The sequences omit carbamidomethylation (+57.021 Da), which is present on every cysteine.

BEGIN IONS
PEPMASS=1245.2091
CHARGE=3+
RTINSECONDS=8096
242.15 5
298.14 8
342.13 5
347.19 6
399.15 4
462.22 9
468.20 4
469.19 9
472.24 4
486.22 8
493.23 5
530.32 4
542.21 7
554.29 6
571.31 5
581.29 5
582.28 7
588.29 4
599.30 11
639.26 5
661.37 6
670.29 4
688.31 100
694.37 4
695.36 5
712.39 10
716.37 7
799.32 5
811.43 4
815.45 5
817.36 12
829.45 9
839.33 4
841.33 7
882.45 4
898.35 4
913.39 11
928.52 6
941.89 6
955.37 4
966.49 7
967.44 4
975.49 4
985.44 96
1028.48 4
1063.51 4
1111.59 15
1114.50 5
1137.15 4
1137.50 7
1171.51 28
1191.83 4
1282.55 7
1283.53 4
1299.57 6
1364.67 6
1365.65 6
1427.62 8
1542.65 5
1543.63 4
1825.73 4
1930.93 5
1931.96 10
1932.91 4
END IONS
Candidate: QLEDILSTYCVDNNQGGPGEDGAQGEPAEPEDAEK isolated at M+1 (prob. 0.45); alternatively QLEDILSTYCVDNN(deam)QGGPGEDGAQGEPAEPEDAEK (prob. 0.15); alternatively QLEDILSTYCVDN(deam)NQGGPGEDGAQGEPAEPEDAEK (prob. 0.15); alternatively QLEDILSTYCVDNNQ(deam)GGPGEDGAQGEPAEPEDAEK (prob. 0.10)
Protein match: Alpha-taxilin (TXLNA, P40222)
Taxon: Homo sapiens
Measured neutral mass: 3732.605 Da (M+1 peak)
Explained peaks (best match): 347.19: y_3, 462.22: y_4, 688.31: y_6, 817.36: y_7, 985.44: y_9, 493.23: y_9 2+, 1114.50: y_10, 1171.51: y_11, 1299.57: y_12, 1427.62: y_14, 1542.65: y_15, 913.39: y_18 2+, 941.89: y_19 2+, 242.15: b_2, 486.22: b_4, 599.30: b_5, 712.39: b_6, 670.29: y_6-H2O, 967.44: y_9-H2O, 1282.55: y_12-NH3, 468.20: b_4-H2O, 469.19: b_4-NH3, 581.29: b_5-H2O, 582.28: b_5-NH3, 694.37: b_6-H2O, 695.36: b_6-NH3, 882.45: b_8-H2O, 571.31: a_5, 298.14: EPA internal, 342.13: PED internal, 399.15: PGED internal, 542.21: PEDAE internal, 639.26: PAEPED internal

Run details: Species of origin: Homo sapiens. Recorded for this sample: material: cell lysate tryptic digest; method: 1D RP UHPLC-MS/MS, 240 min gradient. The protein sample was treated with trypsin for digestion. Fragmentation was carried out by HCD.